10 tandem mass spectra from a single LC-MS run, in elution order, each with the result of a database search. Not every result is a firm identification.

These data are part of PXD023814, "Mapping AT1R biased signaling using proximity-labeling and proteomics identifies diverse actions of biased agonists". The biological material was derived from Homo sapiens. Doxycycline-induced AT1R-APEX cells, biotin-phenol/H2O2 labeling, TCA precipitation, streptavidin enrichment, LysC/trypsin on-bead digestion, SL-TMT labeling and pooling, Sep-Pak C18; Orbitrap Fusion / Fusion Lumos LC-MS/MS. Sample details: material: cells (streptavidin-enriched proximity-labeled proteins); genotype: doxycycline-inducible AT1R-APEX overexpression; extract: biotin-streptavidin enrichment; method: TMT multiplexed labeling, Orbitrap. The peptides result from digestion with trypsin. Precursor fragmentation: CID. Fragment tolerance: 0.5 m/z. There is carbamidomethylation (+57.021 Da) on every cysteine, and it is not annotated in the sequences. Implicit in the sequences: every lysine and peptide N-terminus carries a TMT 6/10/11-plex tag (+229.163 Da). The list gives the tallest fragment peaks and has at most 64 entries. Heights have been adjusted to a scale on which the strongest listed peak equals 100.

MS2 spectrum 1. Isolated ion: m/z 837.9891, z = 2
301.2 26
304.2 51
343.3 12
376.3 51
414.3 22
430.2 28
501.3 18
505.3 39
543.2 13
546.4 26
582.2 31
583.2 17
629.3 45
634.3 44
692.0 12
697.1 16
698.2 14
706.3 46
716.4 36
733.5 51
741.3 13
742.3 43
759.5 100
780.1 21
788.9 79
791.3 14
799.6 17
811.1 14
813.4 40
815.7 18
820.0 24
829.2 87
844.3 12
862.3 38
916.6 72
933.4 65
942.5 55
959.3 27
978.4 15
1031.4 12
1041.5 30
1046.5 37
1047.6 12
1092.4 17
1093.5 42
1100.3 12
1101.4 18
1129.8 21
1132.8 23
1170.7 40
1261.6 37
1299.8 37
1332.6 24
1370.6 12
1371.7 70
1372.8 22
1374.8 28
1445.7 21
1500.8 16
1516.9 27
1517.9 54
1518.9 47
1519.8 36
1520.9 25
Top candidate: AEITDAEGLGLK
Confidence: very likely, 90%
Could also be: ALSQLAEVEEK (long shot, 5%)
Another sequence also explains some of the peaks.
Mods: only the fixed ones; Elemental formula: C68[13C]8H129N15[15N]2O24; Bond coverage: 8 of 11
Peak assignments (best match): 301.2 = b1, 376.3 = y1, 430.2 = b2, 543.2 = b3, 546.4 = y3, 716.4 = y5, 741.3 = b5-H2O, 759.5 = b5, 829.2 = precursor-H2O++, 916.6 = y7, 959.3 = b7, 1031.4 = y8, 1129.8 = b9, 1132.8 = y9, 1299.8 = b11, 1374.8 = y11

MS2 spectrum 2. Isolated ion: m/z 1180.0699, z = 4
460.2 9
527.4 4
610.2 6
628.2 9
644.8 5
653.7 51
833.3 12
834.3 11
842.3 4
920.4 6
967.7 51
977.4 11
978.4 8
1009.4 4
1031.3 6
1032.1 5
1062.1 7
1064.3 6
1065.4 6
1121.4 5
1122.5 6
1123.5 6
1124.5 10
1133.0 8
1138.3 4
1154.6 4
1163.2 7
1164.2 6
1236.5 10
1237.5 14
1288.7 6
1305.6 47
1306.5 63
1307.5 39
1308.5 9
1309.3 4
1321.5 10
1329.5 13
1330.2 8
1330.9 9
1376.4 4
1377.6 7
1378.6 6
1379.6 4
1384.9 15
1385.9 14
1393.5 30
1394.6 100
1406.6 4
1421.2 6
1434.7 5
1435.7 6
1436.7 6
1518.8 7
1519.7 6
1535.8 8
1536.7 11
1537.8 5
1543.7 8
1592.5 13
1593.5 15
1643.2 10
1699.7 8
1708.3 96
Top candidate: no confident match

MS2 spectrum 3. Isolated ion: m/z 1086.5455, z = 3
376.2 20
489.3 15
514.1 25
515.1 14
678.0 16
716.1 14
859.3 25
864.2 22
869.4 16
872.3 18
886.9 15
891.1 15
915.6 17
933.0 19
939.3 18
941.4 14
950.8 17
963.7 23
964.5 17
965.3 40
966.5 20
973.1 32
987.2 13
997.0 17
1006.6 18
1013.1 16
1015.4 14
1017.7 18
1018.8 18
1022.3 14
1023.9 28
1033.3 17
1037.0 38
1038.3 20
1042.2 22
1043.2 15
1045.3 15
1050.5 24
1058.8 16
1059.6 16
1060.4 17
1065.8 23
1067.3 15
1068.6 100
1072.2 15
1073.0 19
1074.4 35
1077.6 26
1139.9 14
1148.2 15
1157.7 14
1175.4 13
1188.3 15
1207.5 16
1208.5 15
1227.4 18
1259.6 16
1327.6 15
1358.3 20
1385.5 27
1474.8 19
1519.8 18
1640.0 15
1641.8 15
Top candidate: unassigned

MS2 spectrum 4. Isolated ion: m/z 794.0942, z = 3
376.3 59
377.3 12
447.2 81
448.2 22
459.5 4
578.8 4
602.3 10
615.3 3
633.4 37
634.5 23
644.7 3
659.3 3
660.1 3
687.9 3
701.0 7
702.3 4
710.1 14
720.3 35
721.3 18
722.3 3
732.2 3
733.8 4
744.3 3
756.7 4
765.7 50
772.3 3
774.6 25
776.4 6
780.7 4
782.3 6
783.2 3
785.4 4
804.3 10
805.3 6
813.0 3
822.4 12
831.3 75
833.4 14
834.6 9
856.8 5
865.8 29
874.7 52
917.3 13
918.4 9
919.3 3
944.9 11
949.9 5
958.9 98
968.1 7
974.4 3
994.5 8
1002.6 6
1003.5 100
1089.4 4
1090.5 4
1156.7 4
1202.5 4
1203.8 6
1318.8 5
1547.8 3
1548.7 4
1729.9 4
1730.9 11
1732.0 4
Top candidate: STSEGLLGDLDTEISWAK
Confidence: near certain, 99%
Mods: only the fixed ones; Elemental formula: C99[13C]8H172N22[15N]2O36; Bond coverage: 12 of 17
Peak assignments: 376.3 = y1, 377.3 = y1 13C, 447.2 = y2, 448.2 = y2 13C, 602.3 = b10++, 615.3 = y3-H2O, 633.4 = y3, 659.3 = b11++, 701.0 = b12-H2O++, 702.3 = y4-H2O, 710.1 = b12++, 720.3 = y4, 721.3 = y4 13C, 732.2 = y11++, 765.7 = b13-H2O++, 774.6 = b13++, 776.4 = a6, 804.3 = b6, 805.3 = b6 13C, 822.4 = b14-H2O++ or b14-NH3++, 831.3 = b14++, 833.4 = y5, 834.6 = y5 13C, 874.7 = b15++, 917.3 = b7, 918.4 = b7 13C, 974.4 = b8, 994.5 = b17-H2O++ or b17-NH3++, 1089.4 = b9, 1202.5 = b10, 1547.8 = b13

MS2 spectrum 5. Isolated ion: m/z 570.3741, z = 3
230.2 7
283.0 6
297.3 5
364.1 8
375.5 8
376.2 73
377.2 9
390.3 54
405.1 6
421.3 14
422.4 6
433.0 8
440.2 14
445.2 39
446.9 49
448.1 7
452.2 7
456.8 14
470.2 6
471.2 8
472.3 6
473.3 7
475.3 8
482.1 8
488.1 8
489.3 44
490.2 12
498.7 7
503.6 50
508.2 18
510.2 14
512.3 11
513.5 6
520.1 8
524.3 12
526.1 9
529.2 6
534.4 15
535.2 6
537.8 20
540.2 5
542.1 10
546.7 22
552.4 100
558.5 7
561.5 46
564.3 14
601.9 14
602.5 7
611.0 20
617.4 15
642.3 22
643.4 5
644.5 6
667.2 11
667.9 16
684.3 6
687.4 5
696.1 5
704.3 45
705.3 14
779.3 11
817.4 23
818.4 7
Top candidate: SVILHLLSQLK
Confidence: near certain, 99%
Mods: only the fixed ones; Elemental formula: C74[13C]8H143N17[15N]2O19; Bond coverage: 8 of 10
Peak assignments: 376.2 = y1, 377.2 = y1 13C, 390.3 = b5++, 446.9 = b6++, 489.3 = y2, 490.2 = y2 13C, 503.6 = b7++, 529.2 = b3, 534.4 = y7++, 537.8 = b8-H2O++, 546.7 = b8++, 564.3 = precursor-H2O+++, 601.9 = b9-H2O++, 611.0 = b9++, 617.4 = y3, 642.3 = b4, 643.4 = b4 13C, 687.4 = y4-NH3, 704.3 = y4, 705.3 = y4 13C, 779.3 = b5, 817.4 = y5, 818.4 = y5 13C

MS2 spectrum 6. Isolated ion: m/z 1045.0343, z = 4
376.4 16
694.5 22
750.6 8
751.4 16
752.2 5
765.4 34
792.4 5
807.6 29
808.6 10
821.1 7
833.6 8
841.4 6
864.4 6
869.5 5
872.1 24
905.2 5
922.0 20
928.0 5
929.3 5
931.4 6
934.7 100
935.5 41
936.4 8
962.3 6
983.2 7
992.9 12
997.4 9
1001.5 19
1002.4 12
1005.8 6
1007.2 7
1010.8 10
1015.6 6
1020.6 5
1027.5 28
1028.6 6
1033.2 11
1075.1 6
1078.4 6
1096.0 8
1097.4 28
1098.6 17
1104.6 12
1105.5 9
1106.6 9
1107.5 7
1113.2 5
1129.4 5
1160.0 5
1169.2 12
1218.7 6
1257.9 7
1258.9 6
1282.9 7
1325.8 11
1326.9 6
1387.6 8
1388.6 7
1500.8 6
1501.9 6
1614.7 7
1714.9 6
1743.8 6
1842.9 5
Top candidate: EFFVDDFEELLEVQQPDPNQPKPEGSETSVLR
Confidence: very likely, 90%
Mods: only the fixed ones; Elemental formula: C181[13C]8H288N42[15N]2O62; Bond coverage: 7 of 31
Peak assignments: 694.5 = b9++ or y17+++, 765.4 = y12++, 807.6 = b11++, 872.1 = b12++, 934.7 = y15++, 983.2 = y16-H2O++, 1096.0 = y18-H2O++ or y18-NH3++, 1104.6 = y18++ or y27+++, 1129.4 = b7, 1282.9 = y21++, 1387.6 = b9, 1388.6 = b9 13C, 1500.8 = b10, 1501.9 = b10 13C, 1714.9 = a12

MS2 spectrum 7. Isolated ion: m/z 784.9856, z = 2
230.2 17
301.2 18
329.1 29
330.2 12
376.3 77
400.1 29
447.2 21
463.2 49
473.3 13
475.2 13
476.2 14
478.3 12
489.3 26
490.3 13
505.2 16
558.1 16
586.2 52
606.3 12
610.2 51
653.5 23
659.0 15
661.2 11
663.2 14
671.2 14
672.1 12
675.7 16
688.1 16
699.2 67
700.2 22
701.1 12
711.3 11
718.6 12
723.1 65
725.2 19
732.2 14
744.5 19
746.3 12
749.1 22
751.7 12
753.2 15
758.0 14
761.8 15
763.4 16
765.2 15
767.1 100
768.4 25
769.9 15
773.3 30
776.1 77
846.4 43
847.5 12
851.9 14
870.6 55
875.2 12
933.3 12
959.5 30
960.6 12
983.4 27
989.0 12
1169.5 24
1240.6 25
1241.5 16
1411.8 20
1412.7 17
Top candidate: VAWLFLFSK
Confidence: near certain, 99%
Mods: only the fixed ones; Elemental formula: C74[13C]8H123N13[15N]2O15; Bond coverage: 8 of 8
Peak assignments: 301.2 = a1, 329.1 = b1, 376.3 = y1, 400.1 = b2, 463.2 = y2, 586.2 = b3, 610.2 = y3, 699.2 = b4, 700.2 = b4 13C, 776.1 = precursor-H2O++, 846.4 = b5, 847.5 = b5 13C, 870.6 = y5, 959.5 = b6, 960.6 = b6 13C, 983.4 = y6, 1169.5 = y7, 1240.6 = y8, 1241.5 = y8 13C

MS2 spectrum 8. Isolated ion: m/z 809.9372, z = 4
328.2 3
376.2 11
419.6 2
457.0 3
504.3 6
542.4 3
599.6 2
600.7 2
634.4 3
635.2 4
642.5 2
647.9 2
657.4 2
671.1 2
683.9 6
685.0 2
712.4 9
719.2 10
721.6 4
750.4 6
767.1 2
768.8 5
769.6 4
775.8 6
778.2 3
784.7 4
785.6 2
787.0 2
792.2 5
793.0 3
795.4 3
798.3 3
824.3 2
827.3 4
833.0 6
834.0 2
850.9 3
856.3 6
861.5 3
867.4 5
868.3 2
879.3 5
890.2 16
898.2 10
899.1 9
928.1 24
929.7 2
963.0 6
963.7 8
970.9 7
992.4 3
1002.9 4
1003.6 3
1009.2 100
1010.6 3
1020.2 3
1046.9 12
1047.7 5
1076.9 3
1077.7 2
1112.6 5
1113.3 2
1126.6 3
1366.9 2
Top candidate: no confident match

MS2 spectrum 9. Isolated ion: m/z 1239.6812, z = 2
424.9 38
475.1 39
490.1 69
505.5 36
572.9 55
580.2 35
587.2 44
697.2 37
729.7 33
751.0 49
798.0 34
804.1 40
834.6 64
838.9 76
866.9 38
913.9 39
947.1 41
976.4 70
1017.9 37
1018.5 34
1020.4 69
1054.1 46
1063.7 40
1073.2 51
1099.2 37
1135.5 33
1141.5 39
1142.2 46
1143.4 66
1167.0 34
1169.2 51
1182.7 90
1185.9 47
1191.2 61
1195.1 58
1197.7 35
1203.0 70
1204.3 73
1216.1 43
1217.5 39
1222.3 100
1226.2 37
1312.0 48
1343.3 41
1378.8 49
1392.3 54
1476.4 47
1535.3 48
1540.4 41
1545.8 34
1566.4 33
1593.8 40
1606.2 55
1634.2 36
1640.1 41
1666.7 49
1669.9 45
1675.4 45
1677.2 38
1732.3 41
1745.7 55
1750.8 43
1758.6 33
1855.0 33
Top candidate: no reliable match

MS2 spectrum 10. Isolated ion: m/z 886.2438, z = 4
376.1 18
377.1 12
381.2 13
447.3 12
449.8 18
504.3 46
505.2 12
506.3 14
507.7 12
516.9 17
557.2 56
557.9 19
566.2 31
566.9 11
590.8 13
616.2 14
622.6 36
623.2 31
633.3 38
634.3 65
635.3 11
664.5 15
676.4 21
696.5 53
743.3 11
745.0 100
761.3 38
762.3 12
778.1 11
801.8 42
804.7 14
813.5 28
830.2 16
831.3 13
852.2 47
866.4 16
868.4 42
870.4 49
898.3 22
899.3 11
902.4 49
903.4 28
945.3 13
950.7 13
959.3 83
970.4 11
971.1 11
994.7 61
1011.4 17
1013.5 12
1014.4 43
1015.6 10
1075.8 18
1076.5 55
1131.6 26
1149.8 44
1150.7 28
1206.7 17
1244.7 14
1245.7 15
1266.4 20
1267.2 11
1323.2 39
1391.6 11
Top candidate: M(ox)LGSPVDSVLFYAITTLHNLLLHQEGAK
Confidence: near certain, 99%
Mods: oxidation on M1; Elemental formula: C156[13C]8H263N37[15N]2O45S; Bond coverage: 19 of 27
Peak assignments: 376.1 = y1, 381.2 = y5++, 447.3 = y2, 449.8 = y6++, 504.3 = y3, 505.2 = y3 13C, 506.3 = y7++, 516.9 = b8++, 633.3 = y4, 634.3 = b4, 635.3 = b4 13C, 676.4 = y10++, 745.0 = y11++, 761.3 = y5, 762.3 = y5 13C, 852.2 = y13++, 870.4 = b14++, 898.3 = y6, 899.3 = y6 13C, 902.4 = y14++, 959.3 = y15++, 971.1 = b16++, 994.7 = y16++, 1011.4 = y7, 1014.4 = b8-H2O, 1015.6 = b8-H2O 13C, 1076.5 = y17++, 1131.6 = b9, 1149.8 = y18++, 1206.7 = y19++, 1244.7 = b10, 1266.4 = b21++, 1323.2 = b22++, 1391.6 = b11 or b23++